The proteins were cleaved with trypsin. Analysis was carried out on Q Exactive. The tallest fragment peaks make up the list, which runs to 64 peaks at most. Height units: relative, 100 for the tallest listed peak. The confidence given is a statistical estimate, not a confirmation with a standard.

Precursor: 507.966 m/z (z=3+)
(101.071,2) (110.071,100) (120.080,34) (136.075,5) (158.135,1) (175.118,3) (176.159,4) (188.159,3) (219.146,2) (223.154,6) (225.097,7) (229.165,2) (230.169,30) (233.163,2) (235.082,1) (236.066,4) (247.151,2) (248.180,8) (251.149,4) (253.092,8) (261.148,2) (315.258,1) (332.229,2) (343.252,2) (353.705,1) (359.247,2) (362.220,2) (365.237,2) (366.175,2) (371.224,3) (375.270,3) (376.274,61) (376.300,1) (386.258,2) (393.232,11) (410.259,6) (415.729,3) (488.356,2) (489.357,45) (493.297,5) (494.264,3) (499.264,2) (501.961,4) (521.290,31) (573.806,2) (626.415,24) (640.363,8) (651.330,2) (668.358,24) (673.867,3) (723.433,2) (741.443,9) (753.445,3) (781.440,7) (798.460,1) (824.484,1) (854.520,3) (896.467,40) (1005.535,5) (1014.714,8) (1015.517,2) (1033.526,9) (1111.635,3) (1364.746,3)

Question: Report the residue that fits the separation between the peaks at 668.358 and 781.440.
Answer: That is a gap of 113.082, so it matches leucine or isoleucine (L/I) (residue mass 113.084).

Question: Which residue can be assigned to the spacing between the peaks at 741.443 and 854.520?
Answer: Subtraction gives 113.077, which matches the residue mass of leucine or isoleucine (L/I) (113.084).

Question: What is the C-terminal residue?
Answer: K, that is, lysine.

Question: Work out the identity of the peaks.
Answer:
- y1 +K[+229.1629], 376.27
- y2 +L, 489.36
- y3 +H, 626.42
- y4 +D, 741.44
- y4^2+, 371.22
- y5 +L, 854.52
- b1 +[+229.1629]-Y, 393.23
- b2 +Q, 521.29
- b3 +F, 668.36
- b4 +L, 781.44
- b5 +D, 896.47
- b6 +H, 1033.53
- b7^2+ +L, 573.81
- y1-17, 359.25
- y4-18, 723.43
- y4-18^2+, 362.22
- y7-18, 1111.64
- b3-17, 651.33
- b6-18, 1015.52
- a1, 365.24
- a2, 493.30
- a3, 640.36
- a4, 753.45
- a6, 1005.54
- parent-18^3+, 501.96
- int HL-28, 223.15
- int DH-28, 225.10
- int HL, 251.15
- int DH, 253.09
- int LDH, 366.18
- immonium Q, 101.07
- immonium H, 110.07
- immonium F, 120.08
- immonium Y, 136.08
- intact tag, 230.17

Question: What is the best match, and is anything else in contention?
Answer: [+229.1629]-YQFLDHLK[+229.1629], probability 99%

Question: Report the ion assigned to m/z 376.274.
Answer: For m/z 376.274, the assignment is y1: the last residue (K), charge 1+.

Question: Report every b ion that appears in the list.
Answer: b1, b2, b3, b4, b5, b6 and b7.